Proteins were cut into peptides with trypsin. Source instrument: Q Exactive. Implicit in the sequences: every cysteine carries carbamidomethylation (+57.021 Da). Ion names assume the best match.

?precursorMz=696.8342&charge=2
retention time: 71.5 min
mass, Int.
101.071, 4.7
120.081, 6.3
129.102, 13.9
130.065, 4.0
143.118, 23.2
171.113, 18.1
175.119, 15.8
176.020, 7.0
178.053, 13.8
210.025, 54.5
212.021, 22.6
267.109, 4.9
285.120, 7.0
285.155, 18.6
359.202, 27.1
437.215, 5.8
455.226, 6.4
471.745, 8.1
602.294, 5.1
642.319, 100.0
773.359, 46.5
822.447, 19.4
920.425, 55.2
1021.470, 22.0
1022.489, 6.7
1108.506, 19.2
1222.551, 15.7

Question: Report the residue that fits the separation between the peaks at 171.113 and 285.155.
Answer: A difference of 114.042 is observed; it matches asparagine (N), residue mass 114.043.

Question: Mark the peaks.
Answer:
imm F	120.08
a_2	143.12
b_2	171.11
y_1	175.12
b_3	285.16
y_3	359.20
b_5-18	455.23
b_6-18	602.29
y_6	642.32
y_7	773.36
y_8	920.43
y_9	1021.47
y_10	1108.51
y_11	1222.55

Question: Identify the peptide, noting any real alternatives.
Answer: {"AVNSTFMPGEPSR": 0.99}

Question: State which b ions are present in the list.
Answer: b2 and b3.

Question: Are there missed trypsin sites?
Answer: None.

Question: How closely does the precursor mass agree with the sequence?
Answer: By calculation the m/z is 696.8325, which means an error of +2.5 ppm.